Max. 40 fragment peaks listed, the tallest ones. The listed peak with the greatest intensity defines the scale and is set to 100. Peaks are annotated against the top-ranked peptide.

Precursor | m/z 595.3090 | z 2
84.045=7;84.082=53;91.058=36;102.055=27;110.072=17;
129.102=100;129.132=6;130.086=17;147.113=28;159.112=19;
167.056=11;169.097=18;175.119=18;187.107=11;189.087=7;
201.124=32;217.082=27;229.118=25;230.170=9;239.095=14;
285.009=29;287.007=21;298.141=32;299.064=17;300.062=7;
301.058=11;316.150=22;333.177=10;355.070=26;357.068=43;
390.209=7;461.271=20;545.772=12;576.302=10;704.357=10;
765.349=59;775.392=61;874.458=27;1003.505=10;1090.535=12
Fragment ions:
| m/z | ion |
|---|---|
| 147.113 | y1 |
| 333.177 | y3 |
| 461.271 | y4 |
| 576.302 | y5 |
| 704.357 | y6 |
| 775.392 | y7 |
| 874.458 | y8 |
| 1003.505 | y9 |
| 1090.535 | y10 |
| 545.772 | y10++ |
| 187.107 | b2 |
| 316.150 | b3 |
| 129.102 | y1-H2O |
| 130.086 | y1-NH3 |
| 169.097 | b2-H2O |
| 298.141 | b3-H2O |
| 159.112 | a2 |
| 84.045 | imm. E-H2O |
| 84.082 | imm. K-NH3 |
| 102.055 | imm. E |
Putative peptide: VSEVAQDKGEK
How sure: confident
Elemental formula: C49H84N14O20
Theoretical neutral mass: 1188.5986 Da
Precursor mass error: +4.0 ppm
Explained intensity: 55%
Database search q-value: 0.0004
From protein: Ubiquitin-activating enzyme e1 (LMXM_23_0550, E9AW70)
Protein positions: 1001-1011
Precursor neutral mass: 1188.603 Da
Residues the ladder does not order: G9-E10

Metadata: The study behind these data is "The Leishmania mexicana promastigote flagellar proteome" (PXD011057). organism=Leishmania mexicana MHOM/GT/2001/U1103. The study defines the protein composition of the Leishmania mexicana promastigote flagellum. Promastigotes were deflagellated by calcium shock and mechanical shearing; isolated flagella and deflagellated cell bodies were each split into detergent-soluble and detergent-insoluble fractions, and the four fractions were compared by label-free spectral index quantitation (SINQ) to find proteins enriched in each. Sample conditions: run type: fraction series; time: promastigote stage; material: deflagellated cell bodies; extract: detergent-soluble (1% octylglucoside supernatant); fraction: gel slice 3. Peptides were generated by digestion with trypsin. The instrument used was Q Exactive.